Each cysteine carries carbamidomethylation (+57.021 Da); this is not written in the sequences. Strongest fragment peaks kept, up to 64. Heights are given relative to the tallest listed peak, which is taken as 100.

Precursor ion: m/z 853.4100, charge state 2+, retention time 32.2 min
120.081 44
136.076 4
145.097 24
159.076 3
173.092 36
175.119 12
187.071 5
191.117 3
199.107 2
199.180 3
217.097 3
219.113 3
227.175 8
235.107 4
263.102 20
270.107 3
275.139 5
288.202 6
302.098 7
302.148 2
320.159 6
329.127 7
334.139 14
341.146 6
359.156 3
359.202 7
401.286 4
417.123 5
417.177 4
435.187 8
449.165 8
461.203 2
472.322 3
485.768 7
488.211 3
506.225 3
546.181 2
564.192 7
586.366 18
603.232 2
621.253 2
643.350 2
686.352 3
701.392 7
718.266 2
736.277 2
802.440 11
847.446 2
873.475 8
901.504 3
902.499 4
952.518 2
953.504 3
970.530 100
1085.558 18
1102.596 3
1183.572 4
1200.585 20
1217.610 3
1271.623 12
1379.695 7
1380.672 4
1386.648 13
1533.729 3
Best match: TAFDADDPATDNALLR (90%)
Chemical formula: C72H112N20O28 | Explained intensity: 83% | From protein: Cadherin-13 (CDH13, P55290) | Residues: 268-283 | Neutral mass: 1704.805 Da
Peaks accounted for:
* 175.119 = y1
* 288.202 = y2
* 401.286 = y3
* 472.322 = y4
* 586.366 = y5
* 701.392 = y6
* 802.440 = y7
* 873.475 = y8
* 970.530 = y9
* 485.768 = y9++
* 1085.558 = y10
* 1200.585 = y11
* 1271.623 = y12
* 1386.648 = y13
* 173.092 = b2
* 320.159 = b3
* 435.187 = b4
* 506.225 = b5
* 621.253 = b6
* 736.277 = b7
* 952.518 = y9-H2O
* 953.504 = y9-NH3
* 302.148 = b3-H2O
* 417.177 = b4-H2O
* 488.211 = b5-H2O
* 718.266 = b7-H2O
* 145.097 = a2
* 159.076 = internal-DA-CO
* 187.071 = internal-DA
* 191.117 = internal-AF-CO
* 199.180 = internal-LL-CO
* 219.113 = internal-AF
* 227.175 = internal-LL
* 235.107 = internal-FD-CO
* 263.102 = internal-FD
* 302.098 = internal-DAD
* 334.139 = internal-AFD
* 417.123 = internal-DADD
* 449.165 = internal-FDAD
* 120.081 = immonium F

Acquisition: organism=Homo sapiens. Sample conditions: material: urine; clinical group: healthy; extract: protein fraction (ultrafiltration retentate, digested); fraction: fraction 3-5; method: LC-MS/MS, Q Exactive. The spectra were recorded with HCD fragmentation.